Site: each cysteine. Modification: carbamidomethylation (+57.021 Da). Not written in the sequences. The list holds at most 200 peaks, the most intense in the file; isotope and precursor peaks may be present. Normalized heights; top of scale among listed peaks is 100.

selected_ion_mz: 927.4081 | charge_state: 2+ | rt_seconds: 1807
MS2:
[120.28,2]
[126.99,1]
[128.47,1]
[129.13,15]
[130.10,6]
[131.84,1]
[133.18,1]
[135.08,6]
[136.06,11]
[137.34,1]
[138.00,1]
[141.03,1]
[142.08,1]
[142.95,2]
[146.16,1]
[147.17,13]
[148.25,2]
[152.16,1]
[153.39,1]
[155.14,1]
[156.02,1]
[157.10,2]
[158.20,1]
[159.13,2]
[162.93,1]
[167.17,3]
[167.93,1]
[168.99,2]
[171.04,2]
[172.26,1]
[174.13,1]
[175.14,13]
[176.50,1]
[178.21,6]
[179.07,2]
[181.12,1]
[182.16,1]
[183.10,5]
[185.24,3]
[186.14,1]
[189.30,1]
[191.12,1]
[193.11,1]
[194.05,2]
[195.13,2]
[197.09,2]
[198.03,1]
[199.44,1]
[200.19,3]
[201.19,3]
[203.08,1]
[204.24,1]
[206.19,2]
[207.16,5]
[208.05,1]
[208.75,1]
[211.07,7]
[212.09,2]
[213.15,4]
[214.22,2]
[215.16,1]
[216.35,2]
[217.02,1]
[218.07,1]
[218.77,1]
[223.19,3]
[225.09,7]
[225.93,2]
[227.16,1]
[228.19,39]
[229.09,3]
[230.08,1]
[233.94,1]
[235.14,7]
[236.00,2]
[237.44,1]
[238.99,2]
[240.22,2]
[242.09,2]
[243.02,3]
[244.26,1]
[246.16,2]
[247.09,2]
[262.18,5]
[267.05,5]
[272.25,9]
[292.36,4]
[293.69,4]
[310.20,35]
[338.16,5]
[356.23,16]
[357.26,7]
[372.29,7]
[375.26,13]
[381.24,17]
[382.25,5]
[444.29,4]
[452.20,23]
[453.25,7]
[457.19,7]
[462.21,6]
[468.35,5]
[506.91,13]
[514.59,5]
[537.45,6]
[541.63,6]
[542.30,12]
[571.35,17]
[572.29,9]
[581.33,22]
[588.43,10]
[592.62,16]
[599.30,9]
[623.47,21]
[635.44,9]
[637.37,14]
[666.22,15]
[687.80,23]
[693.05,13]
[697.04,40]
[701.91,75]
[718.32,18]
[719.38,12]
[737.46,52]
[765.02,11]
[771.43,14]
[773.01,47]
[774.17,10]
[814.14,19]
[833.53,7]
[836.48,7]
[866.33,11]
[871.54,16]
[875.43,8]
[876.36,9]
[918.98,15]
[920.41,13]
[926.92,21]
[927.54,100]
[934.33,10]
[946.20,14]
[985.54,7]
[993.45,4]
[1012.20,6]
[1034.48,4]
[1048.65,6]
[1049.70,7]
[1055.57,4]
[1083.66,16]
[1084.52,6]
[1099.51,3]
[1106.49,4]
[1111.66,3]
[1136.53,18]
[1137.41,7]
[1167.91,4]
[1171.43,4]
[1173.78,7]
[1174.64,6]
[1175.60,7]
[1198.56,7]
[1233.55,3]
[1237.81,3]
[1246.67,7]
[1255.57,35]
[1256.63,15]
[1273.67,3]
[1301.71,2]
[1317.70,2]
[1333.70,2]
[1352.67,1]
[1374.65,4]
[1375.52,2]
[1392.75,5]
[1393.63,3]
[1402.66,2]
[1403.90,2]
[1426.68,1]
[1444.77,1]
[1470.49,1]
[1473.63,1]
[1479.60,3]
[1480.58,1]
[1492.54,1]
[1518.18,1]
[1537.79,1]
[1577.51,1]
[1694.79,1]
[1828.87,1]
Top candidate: LNFSHGDYSDHEAAYK (prob. 99%)
Modified residues: none
Formula: C82H112N22O28
Calculated mass: 1852.8016 Da
Precursor error: +0.0 ppm
Explained intensity: 49%
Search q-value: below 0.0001
Source protein: Pyruvate kinase (pyk, I7GAS3)
Residues: 34-49
Precursor neutral mass: 1852.802 Da
Order taken from the database: L1-N2
Peak labels:
y1-H2O: 129.13
imm Y: 136.06
y1: 147.17
a2: 200.19
b2-NH3: 211.07
b2: 228.19
y2: 310.20
b3: 375.26
y3: 381.24
y3+i: 382.25
b4-H2O: 444.29
y4: 452.20
y4+i: 453.25
b4: 462.21
y9²⁺: 542.30
a5: 571.35
y5 or b5-H2O: 581.33
b5: 599.30
b11²⁺: 637.37
y12-H2O²⁺: 687.80
y12²⁺: 697.04
b12²⁺: 701.91
y6: 718.32
b13²⁺: 737.46
b7: 771.43
b14²⁺: 773.01
y14²⁺: 814.14
y7: 833.53
y8: 920.41
b8: 934.33
a9: 993.45
b10: 1136.53
b10+i: 1137.41
y10: 1198.56
y11: 1255.57
y11+i: 1256.63
b11: 1273.67
y12: 1392.75
y12+i: 1393.63
b12: 1402.66
b13: 1473.63
y13: 1479.60
y13+i: 1480.58

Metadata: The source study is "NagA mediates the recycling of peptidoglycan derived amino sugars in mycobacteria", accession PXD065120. Sample organism: Mycolicibacterium smegmatis. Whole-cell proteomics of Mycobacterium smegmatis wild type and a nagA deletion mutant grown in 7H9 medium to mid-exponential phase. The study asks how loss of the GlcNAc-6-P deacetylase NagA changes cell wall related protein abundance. The sample was digested using trypsin. Instrument: Orbitrap Fusion. MS2 resolution: low (0.5 m/z tolerance).